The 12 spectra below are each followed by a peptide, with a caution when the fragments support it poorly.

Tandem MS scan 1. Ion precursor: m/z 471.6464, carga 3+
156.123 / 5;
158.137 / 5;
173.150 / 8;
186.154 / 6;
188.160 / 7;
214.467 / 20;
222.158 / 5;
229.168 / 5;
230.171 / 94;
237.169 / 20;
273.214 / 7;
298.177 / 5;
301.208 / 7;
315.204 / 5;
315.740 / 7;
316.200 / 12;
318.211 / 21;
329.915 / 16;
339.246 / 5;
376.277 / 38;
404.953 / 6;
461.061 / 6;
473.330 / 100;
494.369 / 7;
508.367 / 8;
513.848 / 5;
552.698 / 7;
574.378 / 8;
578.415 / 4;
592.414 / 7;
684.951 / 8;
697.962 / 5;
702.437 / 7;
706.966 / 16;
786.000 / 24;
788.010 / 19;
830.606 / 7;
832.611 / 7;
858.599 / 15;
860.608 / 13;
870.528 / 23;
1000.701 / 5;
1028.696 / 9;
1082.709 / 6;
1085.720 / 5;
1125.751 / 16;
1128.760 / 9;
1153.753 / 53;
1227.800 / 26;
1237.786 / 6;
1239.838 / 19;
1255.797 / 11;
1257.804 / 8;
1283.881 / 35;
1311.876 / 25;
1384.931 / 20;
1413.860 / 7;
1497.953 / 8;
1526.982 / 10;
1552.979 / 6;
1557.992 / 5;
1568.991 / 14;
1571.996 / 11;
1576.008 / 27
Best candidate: no peptide assigned

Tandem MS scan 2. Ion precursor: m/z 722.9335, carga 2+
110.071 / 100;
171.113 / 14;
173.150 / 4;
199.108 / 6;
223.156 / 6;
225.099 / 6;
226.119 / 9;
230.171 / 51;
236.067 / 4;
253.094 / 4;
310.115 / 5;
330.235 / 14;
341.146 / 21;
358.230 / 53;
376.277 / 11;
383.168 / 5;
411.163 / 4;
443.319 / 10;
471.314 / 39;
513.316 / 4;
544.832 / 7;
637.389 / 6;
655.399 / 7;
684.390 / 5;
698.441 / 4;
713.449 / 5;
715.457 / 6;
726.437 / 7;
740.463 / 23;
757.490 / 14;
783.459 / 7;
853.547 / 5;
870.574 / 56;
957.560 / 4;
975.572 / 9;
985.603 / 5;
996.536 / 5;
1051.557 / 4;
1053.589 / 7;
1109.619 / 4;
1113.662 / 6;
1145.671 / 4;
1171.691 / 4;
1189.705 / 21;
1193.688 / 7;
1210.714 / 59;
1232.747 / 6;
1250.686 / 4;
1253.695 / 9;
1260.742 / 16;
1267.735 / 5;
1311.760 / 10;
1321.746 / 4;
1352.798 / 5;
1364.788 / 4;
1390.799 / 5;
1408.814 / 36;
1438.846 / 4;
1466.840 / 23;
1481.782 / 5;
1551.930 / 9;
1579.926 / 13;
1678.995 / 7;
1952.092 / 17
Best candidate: no peptide assigned

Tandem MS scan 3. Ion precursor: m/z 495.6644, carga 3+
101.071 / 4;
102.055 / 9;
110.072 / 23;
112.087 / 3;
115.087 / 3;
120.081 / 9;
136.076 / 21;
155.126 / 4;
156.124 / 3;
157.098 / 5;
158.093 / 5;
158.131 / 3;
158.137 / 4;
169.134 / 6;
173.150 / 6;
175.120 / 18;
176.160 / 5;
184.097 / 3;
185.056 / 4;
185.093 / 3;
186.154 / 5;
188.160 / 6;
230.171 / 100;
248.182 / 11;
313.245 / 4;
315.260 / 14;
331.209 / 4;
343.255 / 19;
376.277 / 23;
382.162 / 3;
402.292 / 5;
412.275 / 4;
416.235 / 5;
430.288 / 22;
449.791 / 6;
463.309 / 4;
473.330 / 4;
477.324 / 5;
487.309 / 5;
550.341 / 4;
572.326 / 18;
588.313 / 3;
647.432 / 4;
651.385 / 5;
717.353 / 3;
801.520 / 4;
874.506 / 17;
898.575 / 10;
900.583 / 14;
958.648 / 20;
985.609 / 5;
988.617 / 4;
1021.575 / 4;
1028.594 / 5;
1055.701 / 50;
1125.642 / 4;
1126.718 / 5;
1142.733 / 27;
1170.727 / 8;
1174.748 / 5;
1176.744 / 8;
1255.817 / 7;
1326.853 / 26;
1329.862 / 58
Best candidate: [TMT6plex]-LSPPQK[TMT6plex]K[TMT6plex]
How sure: uncertain, 60%
Assigned peaks:
* 101.07 = imm. Q
* 230.17 = tag ion
* 315.26 = a1
* 343.26 = b1
* 376.28 = y1
* 402.29 = a2
* 412.28 = b2-H2O
* 430.29 = b2
* 958.65 = y4
* 1055.70 = y5
* 1142.73 = y6

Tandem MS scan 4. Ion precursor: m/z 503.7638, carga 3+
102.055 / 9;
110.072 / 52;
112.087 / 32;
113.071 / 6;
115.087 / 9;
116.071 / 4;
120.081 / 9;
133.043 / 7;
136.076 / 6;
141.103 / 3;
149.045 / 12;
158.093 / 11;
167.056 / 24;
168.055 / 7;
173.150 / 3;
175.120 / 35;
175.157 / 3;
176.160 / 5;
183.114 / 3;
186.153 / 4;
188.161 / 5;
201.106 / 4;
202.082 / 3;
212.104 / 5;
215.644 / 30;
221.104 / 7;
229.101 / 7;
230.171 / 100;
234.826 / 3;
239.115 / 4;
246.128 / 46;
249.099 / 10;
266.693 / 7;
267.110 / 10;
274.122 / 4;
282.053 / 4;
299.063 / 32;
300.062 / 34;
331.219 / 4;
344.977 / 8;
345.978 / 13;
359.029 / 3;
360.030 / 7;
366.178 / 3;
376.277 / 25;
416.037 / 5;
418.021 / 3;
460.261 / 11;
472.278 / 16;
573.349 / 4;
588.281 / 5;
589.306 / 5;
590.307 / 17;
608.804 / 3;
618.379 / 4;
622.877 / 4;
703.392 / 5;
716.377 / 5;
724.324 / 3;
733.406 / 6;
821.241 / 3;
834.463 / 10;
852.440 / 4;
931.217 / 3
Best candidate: no peptide assigned

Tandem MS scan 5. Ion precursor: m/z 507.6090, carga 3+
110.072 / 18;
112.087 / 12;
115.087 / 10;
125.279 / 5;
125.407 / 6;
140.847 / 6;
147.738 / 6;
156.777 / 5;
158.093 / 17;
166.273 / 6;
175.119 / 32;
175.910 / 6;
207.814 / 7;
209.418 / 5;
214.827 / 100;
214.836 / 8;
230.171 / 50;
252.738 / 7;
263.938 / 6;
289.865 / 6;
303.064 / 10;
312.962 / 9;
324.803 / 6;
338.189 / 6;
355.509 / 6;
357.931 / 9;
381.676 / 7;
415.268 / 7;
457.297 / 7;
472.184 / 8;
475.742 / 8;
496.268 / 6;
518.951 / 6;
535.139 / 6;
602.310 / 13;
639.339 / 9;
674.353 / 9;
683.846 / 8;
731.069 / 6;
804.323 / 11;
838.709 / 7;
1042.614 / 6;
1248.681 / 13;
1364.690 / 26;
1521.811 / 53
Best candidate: unidentified

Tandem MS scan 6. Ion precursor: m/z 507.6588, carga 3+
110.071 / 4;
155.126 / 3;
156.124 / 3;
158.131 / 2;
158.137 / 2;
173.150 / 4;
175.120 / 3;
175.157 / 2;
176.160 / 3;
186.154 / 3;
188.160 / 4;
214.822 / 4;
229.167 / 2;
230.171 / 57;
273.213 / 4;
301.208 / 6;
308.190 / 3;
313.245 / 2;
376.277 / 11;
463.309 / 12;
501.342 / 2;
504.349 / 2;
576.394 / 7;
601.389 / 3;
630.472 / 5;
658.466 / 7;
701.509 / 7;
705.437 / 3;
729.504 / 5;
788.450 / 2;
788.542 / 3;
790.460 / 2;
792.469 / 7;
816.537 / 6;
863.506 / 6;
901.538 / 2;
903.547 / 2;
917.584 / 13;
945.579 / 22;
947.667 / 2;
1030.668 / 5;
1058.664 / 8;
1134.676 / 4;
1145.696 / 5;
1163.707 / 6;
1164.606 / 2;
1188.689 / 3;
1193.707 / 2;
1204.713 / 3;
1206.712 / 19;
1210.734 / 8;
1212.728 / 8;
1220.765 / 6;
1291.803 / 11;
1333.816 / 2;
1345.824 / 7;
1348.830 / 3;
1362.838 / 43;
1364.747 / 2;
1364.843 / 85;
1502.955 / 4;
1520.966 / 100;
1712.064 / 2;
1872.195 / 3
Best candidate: [TMT6plex]-AK[TMT6plex]ASELSK[TMT6plex]
How sure: secure, 99%
Assigned peaks:
* 230.17 = tag ion
* 273.21 = a1
* 301.21 = b1
* 376.28 = y1
* 463.31 = y2
* 576.39 = y3
* 630.47 = a2
* 658.47 = b2
* 701.51 = a3
* 705.44 = y4
* 729.50 = b3
* 788.54 = a4
* 792.47 = y5
* 816.54 = b4
* 863.51 = y6
* 917.58 = a5
* 945.58 = b5
* 1030.67 = a6
* 1058.66 = b6
* 1145.70 = b7
* 1220.77 = y7
* 1520.97 = prec

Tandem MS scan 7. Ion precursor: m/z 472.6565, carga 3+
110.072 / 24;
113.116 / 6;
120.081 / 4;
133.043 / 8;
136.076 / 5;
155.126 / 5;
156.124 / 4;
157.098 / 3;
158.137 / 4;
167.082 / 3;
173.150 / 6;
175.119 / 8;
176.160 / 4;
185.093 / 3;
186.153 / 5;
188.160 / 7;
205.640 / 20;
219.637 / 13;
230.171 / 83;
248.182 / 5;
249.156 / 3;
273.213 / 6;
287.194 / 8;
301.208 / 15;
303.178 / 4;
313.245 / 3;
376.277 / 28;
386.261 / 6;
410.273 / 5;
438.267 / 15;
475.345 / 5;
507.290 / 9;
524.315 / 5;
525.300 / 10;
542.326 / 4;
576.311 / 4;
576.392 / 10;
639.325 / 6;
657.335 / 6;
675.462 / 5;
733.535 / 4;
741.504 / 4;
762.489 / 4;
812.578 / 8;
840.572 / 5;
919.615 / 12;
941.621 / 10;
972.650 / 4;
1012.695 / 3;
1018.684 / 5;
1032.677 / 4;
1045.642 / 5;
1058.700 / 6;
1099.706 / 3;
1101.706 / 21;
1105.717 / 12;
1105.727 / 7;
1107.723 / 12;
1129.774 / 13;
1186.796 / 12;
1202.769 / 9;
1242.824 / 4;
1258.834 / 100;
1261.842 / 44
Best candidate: [TMT6plex]-GPK[TMT6plex]VTVK[TMT6plex]
How sure: favoured, 80%
Assigned peaks:
* 230.17 = tag ion
* 287.19 = b1
* 376.28 = y1
* 475.35 = y2
* 576.39 = y3
* 675.46 = y4
* 741.50 = b3
* 812.58 = a4
* 840.57 = b4
* 941.62 = b5
* 1129.77 = y6

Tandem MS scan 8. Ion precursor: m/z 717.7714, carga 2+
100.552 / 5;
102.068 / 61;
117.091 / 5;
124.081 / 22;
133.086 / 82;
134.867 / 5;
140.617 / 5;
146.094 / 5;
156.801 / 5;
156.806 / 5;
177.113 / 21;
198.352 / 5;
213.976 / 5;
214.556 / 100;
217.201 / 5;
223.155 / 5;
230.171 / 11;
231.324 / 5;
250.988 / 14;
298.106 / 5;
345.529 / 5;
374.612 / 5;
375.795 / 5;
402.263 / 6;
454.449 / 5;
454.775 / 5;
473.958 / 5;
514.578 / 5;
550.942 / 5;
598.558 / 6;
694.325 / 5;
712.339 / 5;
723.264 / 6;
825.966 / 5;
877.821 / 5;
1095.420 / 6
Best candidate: not identified

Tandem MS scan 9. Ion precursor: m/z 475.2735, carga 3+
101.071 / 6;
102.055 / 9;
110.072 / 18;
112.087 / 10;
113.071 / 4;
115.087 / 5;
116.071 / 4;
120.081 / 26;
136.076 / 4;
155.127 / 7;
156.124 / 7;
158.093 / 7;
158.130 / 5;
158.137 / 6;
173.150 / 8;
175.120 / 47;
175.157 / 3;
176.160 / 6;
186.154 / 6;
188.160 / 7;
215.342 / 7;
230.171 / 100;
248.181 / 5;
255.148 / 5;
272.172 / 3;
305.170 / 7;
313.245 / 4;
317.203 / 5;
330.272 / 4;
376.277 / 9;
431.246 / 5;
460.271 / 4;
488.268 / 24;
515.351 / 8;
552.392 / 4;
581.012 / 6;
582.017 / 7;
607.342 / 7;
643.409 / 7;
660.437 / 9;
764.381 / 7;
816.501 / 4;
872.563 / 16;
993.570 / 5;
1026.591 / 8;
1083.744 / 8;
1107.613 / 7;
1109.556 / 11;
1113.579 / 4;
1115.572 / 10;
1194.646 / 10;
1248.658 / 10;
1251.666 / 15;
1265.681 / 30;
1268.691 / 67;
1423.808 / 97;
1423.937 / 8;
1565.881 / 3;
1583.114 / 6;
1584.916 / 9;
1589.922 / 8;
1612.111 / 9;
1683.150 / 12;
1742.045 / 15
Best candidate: [TMT6plex]-SNGFEQK[TMT6plex]R
How sure: favoured, 75%
Assigned peaks:
* 101.07 = imm. Q
* 102.06 = imm. E
* 112.09 = imm. R-NH3
* 120.08 = imm. F
* 158.09 = y1-NH3
* 175.12 = y1
* 230.17 = tag ion
* 317.20 = b1
* 431.25 = b2
* 460.27 = a3
* 488.27 = b3
* 515.35 = y2-NH3
* 643.41 = y3-NH3
* 660.44 = y3
* 764.38 = b5
* 993.57 = y6
* 1107.61 = y7
* 1423.81 = prec

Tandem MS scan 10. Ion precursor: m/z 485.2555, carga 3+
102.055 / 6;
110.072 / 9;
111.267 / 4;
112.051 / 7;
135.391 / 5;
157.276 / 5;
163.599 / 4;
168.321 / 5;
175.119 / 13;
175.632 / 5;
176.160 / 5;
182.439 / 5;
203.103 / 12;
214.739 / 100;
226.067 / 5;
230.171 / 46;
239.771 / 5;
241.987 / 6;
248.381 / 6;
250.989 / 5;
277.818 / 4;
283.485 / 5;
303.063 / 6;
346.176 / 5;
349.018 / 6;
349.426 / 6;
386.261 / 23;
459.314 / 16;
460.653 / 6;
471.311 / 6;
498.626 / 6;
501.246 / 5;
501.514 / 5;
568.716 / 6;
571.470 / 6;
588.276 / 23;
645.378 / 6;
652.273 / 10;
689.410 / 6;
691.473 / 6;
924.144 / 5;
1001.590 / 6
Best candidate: no reliable match

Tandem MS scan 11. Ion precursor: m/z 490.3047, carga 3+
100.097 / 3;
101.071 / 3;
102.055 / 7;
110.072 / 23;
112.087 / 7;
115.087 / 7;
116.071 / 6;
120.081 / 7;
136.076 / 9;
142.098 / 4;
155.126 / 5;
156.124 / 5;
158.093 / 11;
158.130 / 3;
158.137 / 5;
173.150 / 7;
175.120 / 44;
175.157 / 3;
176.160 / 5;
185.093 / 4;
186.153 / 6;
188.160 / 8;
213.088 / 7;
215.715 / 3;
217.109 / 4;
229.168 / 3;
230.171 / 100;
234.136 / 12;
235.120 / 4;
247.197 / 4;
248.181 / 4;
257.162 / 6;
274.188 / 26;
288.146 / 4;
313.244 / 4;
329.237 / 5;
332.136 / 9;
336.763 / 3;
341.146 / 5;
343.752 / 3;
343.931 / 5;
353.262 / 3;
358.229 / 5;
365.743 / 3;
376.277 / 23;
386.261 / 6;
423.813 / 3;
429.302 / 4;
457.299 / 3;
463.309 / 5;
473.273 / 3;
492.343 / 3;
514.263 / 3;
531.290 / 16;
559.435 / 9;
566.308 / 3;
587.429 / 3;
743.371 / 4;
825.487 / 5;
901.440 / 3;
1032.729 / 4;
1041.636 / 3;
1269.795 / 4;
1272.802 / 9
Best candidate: unknown

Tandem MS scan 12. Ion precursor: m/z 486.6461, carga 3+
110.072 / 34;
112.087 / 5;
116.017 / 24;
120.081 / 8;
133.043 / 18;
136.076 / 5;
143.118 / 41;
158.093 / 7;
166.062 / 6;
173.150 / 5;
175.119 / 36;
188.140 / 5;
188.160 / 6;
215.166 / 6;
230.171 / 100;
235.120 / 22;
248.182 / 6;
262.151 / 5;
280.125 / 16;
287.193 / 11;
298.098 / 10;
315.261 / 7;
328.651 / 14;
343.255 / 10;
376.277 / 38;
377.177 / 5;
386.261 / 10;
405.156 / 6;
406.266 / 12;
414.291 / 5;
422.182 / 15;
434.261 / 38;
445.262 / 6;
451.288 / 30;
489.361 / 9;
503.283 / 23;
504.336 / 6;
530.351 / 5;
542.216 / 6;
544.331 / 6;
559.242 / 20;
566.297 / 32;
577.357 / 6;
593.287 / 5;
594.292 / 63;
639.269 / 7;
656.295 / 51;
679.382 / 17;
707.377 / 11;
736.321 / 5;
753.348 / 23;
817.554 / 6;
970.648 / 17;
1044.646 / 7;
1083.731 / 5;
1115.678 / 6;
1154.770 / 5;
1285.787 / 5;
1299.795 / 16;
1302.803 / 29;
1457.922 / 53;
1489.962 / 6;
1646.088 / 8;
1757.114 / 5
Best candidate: [TMT6plex]-LAAQK[TMT6plex]LAER
How sure: favoured, 75%
Assigned peaks:
* 112.09 = imm. R-NH3
* 158.09 = y1-NH3
* 175.12 = y1
* 230.17 = tag ion
* 315.26 = a1
* 343.26 = b1
* 414.29 = b2
* 970.65 = b5
* 1044.65 = y7
* 1083.73 = b6
* 1115.68 = y8
* 1154.77 = b7
* 1457.92 = prec

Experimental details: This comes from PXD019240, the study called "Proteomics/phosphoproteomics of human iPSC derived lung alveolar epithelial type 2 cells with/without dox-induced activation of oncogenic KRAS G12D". Biological source: Homo sapiens. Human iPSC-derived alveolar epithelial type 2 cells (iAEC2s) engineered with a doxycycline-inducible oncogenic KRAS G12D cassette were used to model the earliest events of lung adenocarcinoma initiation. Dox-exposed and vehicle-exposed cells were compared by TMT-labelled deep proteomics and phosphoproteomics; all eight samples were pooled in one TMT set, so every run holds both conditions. Protein digestion was performed with trypsin. Instrument = Q Exactive HF-X. Fragments with a clear isotope pattern were recalculated as singly charged ions.